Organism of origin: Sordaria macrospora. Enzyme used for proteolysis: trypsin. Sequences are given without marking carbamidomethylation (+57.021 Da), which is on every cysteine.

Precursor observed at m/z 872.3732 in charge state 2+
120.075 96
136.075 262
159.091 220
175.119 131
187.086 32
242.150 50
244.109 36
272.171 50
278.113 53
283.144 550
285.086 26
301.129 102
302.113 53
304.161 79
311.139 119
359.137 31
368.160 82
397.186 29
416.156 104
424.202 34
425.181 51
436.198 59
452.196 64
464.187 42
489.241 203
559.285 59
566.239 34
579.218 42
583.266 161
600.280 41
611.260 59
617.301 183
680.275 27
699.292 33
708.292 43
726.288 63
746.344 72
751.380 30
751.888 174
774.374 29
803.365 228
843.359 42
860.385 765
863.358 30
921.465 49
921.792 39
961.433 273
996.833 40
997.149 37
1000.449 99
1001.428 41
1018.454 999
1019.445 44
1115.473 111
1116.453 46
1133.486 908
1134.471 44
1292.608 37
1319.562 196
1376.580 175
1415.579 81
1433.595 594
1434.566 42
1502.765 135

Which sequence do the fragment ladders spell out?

The precursor appears at m/z 872.3732 with charge 2+; its neutral mass is 1742.732 Da.

y ladder (C-terminus first), start = water + proton (19.018):
y1 175.119: +156.101 = R
y2 304.161: +129.042 = E
y4 489.241: +185.080 = possibly A + N, or G + Q
y5 617.301: +128.060 = Q
y6 746.344: +129.043 = E
y7 803.365: +57.021 = G
y8 860.385: +57.020 = G
y9 961.433: +101.048 = T
y10 1018.454: +57.021 = G
y11 1133.486: +115.032 = D
y12 1319.562: +186.076 = W
y13 1376.580: +57.018 = G
y14 1433.595: +57.015 = G
The last y ion falls 310.14 short of MH+, which corresponds to possibly F + Y

For the b series, read from the N-terminus and start from a proton (1.007):
b2 311.139: +310.132 = possibly F + Y
b3 368.160: +57.021 = G
b4 425.181: +57.021 = G
b5 611.260: +186.079 = W
b6 726.288: +115.028 = D

Reading, N- to C-terminus: [gap 310.132]GGWDGTGGEQ[gap 185.080]ER (unresolved stretches are given as masses).

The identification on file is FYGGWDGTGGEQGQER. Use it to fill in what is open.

310.132 = FY (calculated 310.132)
185.080 = GQ (calculated 185.080)
Its calculated mass is 1742.728 Da, and the precursor gives 1742.732.

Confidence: 0.99
Labelled peaks: 175.12 is y1, 304.16 is y2, 489.24 is y4, 617.30 is y5, 746.34 is y6, 803.37 is y7, 860.39 is y8, 961.43 is y9, 1018.45 is y10, 1133.49 is y11, 1319.56 is y12, 1376.58 is y13, 1433.60 is y14, 311.14 is b2, 368.16 is b3, 425.18 is b4, 611.26 is b5, 726.29 is b6, 843.36 is y8-NH3, 1000.45 is y10-H2O, 1001.43 is y10-NH3, 1115.47 is y11-H2O, 1116.45 is y11-NH3, 680.28 is y13-NH3^2, 283.14 is a2, 397.19 is a4, 583.27 is a5, 863.36 is precursor-H2O^2, 244.11 is internal-GW, 278.11 is internal-YGG, 301.13 is internal-GGW, 302.11 is internal-WD, 359.14 is internal-GWD, 416.16 is internal-GGWD, 136.08 is immonium Y, 159.09 is immonium W